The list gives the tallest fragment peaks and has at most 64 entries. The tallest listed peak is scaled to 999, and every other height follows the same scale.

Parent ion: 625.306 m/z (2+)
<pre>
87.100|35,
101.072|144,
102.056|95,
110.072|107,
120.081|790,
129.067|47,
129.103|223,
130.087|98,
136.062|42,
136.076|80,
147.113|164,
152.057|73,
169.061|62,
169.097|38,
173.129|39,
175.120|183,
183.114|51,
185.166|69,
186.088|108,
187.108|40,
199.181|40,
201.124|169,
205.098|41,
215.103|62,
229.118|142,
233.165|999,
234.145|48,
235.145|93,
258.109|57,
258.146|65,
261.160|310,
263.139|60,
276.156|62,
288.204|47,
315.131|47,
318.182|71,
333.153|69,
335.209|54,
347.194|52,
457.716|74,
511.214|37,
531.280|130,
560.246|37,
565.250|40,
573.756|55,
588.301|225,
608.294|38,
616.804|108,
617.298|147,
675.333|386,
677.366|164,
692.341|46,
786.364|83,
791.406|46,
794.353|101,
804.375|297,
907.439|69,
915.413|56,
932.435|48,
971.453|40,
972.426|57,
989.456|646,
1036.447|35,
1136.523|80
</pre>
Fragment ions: {"147.11": "y1", "276.16": "y2", "347.19": "y3", "531.28": "y5", "588.30": "y6", "675.33": "y7", "804.38": "y8", "932.44": "y9", "989.46": "y10", "1136.52": "y11", "261.16": "b2", "318.18": "b3", "129.10": "y1-H2O", "130.09": "y1-NH3", "258.15": "y2-H2O", "786.36": "y8-H2O", "915.41": "y9-NH3", "457.72": "y9-H2O^2+", "971.45": "y10-H2O", "972.43": "y10-NH3", "233.17": "a2", "186.09": "internal GQ", "205.10": "internal FG", "258.11": "internal QE", "315.13": "internal GQE", "101.07": "imm Q", "102.06": "imm E", "120.08": "imm F"}
Peptide matches:
1. LFGQESGPSAEK	99%
Calculated monoisotopic mass: 1248.5986 Da
Matched intensity: 68%
Source protein: FUN14 domain-containing protein 2 (FUNDC2, Q9BWH2)
Species: Homo sapiens
Precursor neutral mass: 1248.597 Da

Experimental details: Sample species: Homo sapiens. Sample conditions: treatment: vehicle (DMSO); time: 7 h; method: label-free. Proteolytic enzyme: trypsin. Acquired with HCD fragmentation.